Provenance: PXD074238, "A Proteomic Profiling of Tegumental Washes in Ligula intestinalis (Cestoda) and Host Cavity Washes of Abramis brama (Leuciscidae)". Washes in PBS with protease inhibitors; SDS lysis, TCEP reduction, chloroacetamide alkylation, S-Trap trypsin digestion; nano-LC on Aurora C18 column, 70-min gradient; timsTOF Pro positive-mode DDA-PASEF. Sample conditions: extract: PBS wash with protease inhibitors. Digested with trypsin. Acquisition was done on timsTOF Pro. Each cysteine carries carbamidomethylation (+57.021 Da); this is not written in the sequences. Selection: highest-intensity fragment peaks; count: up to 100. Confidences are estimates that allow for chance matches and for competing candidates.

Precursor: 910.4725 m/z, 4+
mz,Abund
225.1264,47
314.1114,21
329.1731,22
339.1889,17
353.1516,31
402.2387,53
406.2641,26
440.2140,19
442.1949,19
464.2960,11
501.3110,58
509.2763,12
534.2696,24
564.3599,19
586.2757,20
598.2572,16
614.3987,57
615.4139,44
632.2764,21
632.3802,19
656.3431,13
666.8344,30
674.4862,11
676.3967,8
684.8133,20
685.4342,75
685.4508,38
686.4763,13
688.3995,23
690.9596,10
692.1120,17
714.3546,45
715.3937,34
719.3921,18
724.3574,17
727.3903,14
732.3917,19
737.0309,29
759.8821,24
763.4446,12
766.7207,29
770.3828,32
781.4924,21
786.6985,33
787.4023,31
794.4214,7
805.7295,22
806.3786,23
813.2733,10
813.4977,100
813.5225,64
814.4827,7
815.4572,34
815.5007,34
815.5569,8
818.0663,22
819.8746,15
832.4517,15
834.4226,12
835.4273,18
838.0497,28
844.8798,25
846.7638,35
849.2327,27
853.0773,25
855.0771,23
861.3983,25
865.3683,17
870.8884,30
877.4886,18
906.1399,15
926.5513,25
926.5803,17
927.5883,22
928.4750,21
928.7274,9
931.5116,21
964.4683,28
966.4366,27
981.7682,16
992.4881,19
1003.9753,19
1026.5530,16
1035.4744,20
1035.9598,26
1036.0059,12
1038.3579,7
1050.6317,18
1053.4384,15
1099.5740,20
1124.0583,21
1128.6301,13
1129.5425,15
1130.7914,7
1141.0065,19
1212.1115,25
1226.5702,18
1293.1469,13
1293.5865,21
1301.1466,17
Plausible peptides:
- SQIQEYIDYNGGPGVQHIALNTSNIIQAIVNLR (confidence 90%)
PTMs: none | Cleavages seen: 8 of 32 | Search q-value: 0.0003 | Observed mass: 3637.861 Da | Residues the ladder does not order: S1-E5, Y6-A19, L20-I25, N31-R33
Assignments:
402.24 → y3
440.21 → b4-NH3
501.31 → y4
586.28 → b5
614.40 → y5
685.43 → y6
813.50 → y7
926.58 → y8
1036.01 → b19(2+)
1293.59 → b11-H2O